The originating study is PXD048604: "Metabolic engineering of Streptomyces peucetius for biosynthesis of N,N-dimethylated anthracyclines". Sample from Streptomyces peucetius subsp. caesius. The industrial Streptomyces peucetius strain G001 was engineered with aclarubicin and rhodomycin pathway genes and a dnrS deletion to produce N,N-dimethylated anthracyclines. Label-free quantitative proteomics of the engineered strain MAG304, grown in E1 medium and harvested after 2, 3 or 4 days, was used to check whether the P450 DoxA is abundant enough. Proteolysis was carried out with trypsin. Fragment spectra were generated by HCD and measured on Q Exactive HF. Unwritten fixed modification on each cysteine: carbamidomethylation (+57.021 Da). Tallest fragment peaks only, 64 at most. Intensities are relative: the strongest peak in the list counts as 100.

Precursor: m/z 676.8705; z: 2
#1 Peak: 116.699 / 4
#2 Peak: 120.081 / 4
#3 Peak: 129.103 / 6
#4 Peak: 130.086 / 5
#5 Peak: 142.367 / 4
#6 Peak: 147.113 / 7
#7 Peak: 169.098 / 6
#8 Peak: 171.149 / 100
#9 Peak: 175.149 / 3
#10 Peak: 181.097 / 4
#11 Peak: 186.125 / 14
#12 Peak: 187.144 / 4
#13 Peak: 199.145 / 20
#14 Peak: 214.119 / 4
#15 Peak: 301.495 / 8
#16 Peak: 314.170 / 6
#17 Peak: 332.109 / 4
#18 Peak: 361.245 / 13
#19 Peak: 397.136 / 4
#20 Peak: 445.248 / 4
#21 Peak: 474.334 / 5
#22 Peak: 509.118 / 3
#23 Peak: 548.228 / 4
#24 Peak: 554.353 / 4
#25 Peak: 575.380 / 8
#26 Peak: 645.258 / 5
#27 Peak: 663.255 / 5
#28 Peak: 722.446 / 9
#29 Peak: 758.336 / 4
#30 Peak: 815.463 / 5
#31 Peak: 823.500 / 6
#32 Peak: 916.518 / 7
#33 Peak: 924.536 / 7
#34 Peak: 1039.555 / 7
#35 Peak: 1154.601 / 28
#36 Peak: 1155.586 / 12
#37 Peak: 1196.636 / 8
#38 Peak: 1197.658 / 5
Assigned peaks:
147.113,y1
361.245,y3
474.334,y4
575.380,y5
722.446,y6
823.500,y7
924.536,y8
1039.555,y9
1154.601,y10
199.145,b2
314.170,b3
129.103,y1-H2O
130.086,y1-NH3
171.149,a2
332.109,internal DDT
120.081,immonium F
Match: VVDDTTFTITLK
How sure: 99%
Modifications: none; Calculated mass: 1351.7235 Da; Error: +2.2 ppm; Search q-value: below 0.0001